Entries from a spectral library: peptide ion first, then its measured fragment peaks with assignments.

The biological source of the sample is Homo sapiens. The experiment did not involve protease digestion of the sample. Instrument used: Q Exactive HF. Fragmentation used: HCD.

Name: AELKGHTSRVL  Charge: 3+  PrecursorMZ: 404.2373
#1 mz[84.082] = 14 [K-17 immonium]
#2 mz[86.098] = 15 [L/I immonium]
#3 mz[102.056] = 10 [E immonium]
#4 mz[110.073] = 5 [H immonium]
#5 mz[129.103] = 33
#6 mz[154.088] = 4
#7 mz[155.083] = 8
#8 mz[173.094] = 27 [a2]
#9 mz[186.114] = 4
#10 mz[201.089] = 13 [b2]
#11 mz[204.051] = 4
#12 mz[233.072] = 7
#13 mz[247.051] = 3
#14 mz[251.083] = 4
#15 mz[256.908] = 8
#16 mz[274.919] = 31
#17 mz[291.077] = 19
#18 mz[292.929] = 88
#19 mz[309.920] = 5
#20 mz[310.940] = 18
#21 mz[327.931] = 7
#22 mz[350.895] = 6
#23 mz[356.711] = 4 [y6^2]
#24 mz[368.552] = 5
#25 mz[368.907] = 19
#26 mz[373.486] = 7
#27 mz[376.217] = 6 [y7-18^2]
#28 mz[385.223] = 6 [y7^2]
#29 mz[386.917] = 100
#30 mz[398.235] = 4 [precursor-18^3]
#31 mz[440.265] = 5 [y8-18^2]
#32 mz[449.270] = 17 [y8^2]
#33 mz[474.307] = 6 [y4]
#34 mz[496.808] = 5 [y9-18^2]
#35 mz[505.814] = 13 [y9^2]
#36 mz[561.329] = 7 [y10-18^2]
#37 mz[570.335] = 5 [y10^2]
#38 mz[575.356] = 12 [y5]
#39 mz[712.416] = 3 [y6]
#40 mz[769.437] = 12 [y7]
Confidence: high, 90%

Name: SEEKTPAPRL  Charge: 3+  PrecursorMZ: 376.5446
#1 mz[84.046] = 14 [E-18 immonium]
#2 mz[84.082] = 20 [K-17 immonium]
#3 mz[86.098] = 38 [L/I immonium]
#4 mz[102.056] = 13 [E immonium]
#5 mz[110.073] = 9
#6 mz[126.056] = 13
#7 mz[129.104] = 57
#8 mz[154.051] = 13
#9 mz[171.078] = 14
#10 mz[173.094] = 13
#11 mz[189.089] = 46 [a2]
#12 mz[217.084] = 26 [b2]
#13 mz[240.136] = 25
#14 mz[254.164] = 12
#15 mz[258.147] = 10
#16 mz[272.174] = 19
#17 mz[277.179] = 15 [y5^2]
#18 mz[282.900] = 15
#19 mz[300.911] = 17
#20 mz[305.058] = 26
#21 mz[314.064] = 15
#22 mz[319.056] = 48
#23 mz[327.054] = 26
#24 mz[328.062] = 51
#25 mz[336.059] = 34
#26 mz[337.066] = 12
#27 mz[340.071] = 14
#28 mz[341.052] = 23
#29 mz[345.064] = 17
#30 mz[350.056] = 91
#31 mz[358.083] = 31
#32 mz[358.921] = 11
#33 mz[359.062] = 100
#34 mz[368.067] = 32
#35 mz[385.259] = 83 [y3]
#36 mz[394.899] = 9
#37 mz[456.297] = 21 [y4]
#38 mz[553.350] = 51 [y5]
#39 mz[575.273] = 12 [b5]
#40 mz[654.399] = 10 [y6]
Confidence: very high, 99%

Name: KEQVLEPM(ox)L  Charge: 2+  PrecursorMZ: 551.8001
#1 mz[84.046] = 14 [E-18 immonium]
#2 mz[84.082] = 52 [K-17 immonium]
#3 mz[86.098] = 100 [L/I immonium]
#4 mz[101.072] = 8 [Q immonium]
#5 mz[102.056] = 15 [E immonium]
#6 mz[110.073] = 10
#7 mz[118.088] = 5
#8 mz[120.082] = 12
#9 mz[129.104] = 53
#10 mz[132.103] = 25 [y1]
#11 mz[136.077] = 39
#12 mz[153.103] = 5
#13 mz[173.130] = 9
#14 mz[181.099] = 10
#15 mz[197.130] = 6
#16 mz[201.125] = 7
#17 mz[213.089] = 11
#18 mz[215.141] = 11 [y2-64]
#19 mz[222.127] = 6
#20 mz[228.136] = 6 [internal-QV]
#21 mz[240.137] = 13 [b2-18]
#22 mz[243.136] = 10 [internal-LE]
#23 mz[245.098] = 27 [internal-PM(ox)]
#24 mz[258.147] = 9 [b2]
#25 mz[279.139] = 16 [y2]
#26 mz[302.109] = 7
#27 mz[312.194] = 11 [y3-64]
#28 mz[355.200] = 6 [b6-18^2]
#29 mz[376.154] = 8
#30 mz[376.193] = 50 [y3]
#31 mz[420.730] = 5
#32 mz[431.722] = 5
#33 mz[481.256] = 12
#34 mz[485.276] = 8 [b4]
#35 mz[488.265] = 11
#36 mz[515.286] = 6
#37 mz[519.799] = 9 [precursor-64^2]
#38 mz[598.362] = 11 [b5]
#39 mz[727.405] = 37 [b6]
#40 mz[1003.519] = 5
Confidence: very high, 99%